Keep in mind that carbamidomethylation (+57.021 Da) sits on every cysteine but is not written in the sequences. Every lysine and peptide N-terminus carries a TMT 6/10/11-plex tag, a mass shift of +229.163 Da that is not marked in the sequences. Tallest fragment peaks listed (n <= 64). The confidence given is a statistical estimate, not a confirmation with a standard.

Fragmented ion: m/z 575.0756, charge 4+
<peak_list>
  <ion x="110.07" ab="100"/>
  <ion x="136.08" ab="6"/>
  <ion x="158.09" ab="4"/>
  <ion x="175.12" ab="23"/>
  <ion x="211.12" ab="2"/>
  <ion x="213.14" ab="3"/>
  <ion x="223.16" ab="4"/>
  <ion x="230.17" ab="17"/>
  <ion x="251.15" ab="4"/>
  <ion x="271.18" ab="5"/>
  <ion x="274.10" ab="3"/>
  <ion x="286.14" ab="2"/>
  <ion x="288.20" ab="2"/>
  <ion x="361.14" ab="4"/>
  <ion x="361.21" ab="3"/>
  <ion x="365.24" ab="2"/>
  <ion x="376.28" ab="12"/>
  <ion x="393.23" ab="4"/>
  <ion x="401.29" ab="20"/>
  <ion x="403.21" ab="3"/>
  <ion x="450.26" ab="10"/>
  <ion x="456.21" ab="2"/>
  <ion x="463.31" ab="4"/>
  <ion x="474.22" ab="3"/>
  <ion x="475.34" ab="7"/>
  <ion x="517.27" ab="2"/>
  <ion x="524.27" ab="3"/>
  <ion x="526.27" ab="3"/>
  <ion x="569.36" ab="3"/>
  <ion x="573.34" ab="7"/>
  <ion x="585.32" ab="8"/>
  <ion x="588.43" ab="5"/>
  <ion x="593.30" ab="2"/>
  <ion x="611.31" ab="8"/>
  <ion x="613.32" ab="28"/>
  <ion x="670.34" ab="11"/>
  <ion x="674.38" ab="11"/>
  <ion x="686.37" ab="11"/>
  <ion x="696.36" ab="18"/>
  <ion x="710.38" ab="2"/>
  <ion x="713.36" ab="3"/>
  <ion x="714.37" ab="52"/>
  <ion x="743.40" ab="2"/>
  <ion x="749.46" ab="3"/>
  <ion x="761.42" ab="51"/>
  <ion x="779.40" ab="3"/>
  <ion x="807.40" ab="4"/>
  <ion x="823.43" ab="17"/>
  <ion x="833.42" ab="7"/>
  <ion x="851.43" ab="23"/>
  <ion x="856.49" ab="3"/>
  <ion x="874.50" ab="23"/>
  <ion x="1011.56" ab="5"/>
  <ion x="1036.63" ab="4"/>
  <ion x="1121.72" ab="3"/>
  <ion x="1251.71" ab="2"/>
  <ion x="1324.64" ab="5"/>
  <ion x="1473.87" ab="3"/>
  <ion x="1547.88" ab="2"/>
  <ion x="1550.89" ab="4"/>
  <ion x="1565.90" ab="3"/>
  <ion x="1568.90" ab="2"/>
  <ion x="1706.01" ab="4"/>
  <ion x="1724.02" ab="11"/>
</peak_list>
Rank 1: MYSVNPNKVDDLSK
Est. probability: 90%
Formula: C93[13C]12H172N21[15N]3O30S
Monoisotopic mass: 2296.2706 Da
Error: +1.2 ppm
Cleavages seen: 7 of 13
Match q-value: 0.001
Order not fixed by the main ion series: P6-L12
What each peak is:
| m/z | ion |
|---|---|
| 136.08 | imm(Y) |
| 223.16 | y2-H2O++ |
| 230.17 | tag ion |
| 361.21 | b1 |
| 376.28 | y1 |
| 463.31 | y2 |
| 524.27 | b2 |
| 593.30 | b3-H2O |
| 611.31 | b3 |
| 710.38 | b4 |
| 807.40 | b5-NH3 |
| 1473.87 | y9 |

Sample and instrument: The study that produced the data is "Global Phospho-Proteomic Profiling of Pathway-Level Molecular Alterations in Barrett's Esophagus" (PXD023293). The material is from Homo sapiens. Experimental condition: material: esophageal biopsy; multiplexed: Barrett's esophagus, paired adjacent normal and non-Barrett's control biopsies. Protease used: trypsin. What were the spectra measured on? Q Exactive HF-X. Peaks come from MaxQuant's processed lists, in which most multiply charged fragments are given as 1+.